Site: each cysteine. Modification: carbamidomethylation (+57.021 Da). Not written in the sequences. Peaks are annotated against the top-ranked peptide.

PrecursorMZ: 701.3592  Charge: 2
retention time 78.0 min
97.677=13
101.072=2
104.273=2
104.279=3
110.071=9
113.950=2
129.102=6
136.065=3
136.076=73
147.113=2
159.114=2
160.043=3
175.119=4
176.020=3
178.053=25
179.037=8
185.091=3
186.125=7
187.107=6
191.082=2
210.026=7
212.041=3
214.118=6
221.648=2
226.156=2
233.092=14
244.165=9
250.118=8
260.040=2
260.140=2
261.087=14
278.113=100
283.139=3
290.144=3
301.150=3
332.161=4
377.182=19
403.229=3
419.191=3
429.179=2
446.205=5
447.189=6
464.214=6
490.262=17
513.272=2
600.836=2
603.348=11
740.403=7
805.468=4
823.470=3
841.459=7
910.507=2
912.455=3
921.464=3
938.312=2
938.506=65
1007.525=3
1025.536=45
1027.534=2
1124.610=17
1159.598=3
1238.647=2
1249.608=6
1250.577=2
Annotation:
- 110.071: imm. H
- 136.076: imm. Y
- 159.114: internal VS-CO
- 185.091: internal SP
- 186.125: internal NV-CO
- 187.107: internal VS
- 214.118: internal NV
- 250.118: a(2)
- 261.087: b(2)-NH3
- 278.113: b(2)
- 283.139: internal NVS-H2O
- 290.144: y(2)
- 301.150: internal NVS
- 377.182: b(3)
- 403.229: y(3)
- 446.205: b(4)-H2O
- 447.189: b(4)-NH3
- 464.214: b(4)
- 490.262: y(4)
- 513.272: y(9)^2+
- 603.348: y(5)
- 740.403: y(6)
- 841.459: y(7)
- 912.455: b(8)
- 938.506: y(8)
- 1007.525: y(9)-H2O
- 1025.536: y(9)
- 1124.610: y(10)
- 1238.647: y(11)
Candidates, best first:
* YNVSPTHLSLRD | 0.99
Mods: none
Molecular formula: C61H96N18O20
Error: -0.7 ppm
Bonds covered: 10 of 11
Source protein: Uncharacterized protein (LtaPh_1802151, A0A640KF99)
Protein positions: 107-118
Neutral mass: 1400.704 Da

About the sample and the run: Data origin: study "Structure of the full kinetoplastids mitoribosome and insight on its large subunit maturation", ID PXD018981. The study's record names Leishmania tarentolae and Trypanosoma cruzi cruzi. Enzyme used for proteolysis: trypsin. Instrument: Q Exactive (fragmentation by HCD).